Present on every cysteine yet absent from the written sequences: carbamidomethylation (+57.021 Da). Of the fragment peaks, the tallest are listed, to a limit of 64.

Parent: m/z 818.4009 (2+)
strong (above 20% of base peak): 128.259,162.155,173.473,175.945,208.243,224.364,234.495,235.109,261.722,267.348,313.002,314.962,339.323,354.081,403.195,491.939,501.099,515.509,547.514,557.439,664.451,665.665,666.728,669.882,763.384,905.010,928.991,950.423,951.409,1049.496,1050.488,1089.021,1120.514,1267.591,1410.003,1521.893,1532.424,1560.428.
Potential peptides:
* IAPSFAVES(+27.99)MEDALK	35%
Fragment annotation: 950.423 (y8), 1049.496 (y9), 1120.514 (y10), 1267.591 (y11)

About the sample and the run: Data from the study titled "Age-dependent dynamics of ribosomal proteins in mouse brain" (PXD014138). Taxonomy: Mus musculus. Experimental condition: strain: CD-1 IGS. Cleavage enzyme: trypsin. The instrument was Orbitrap Fusion.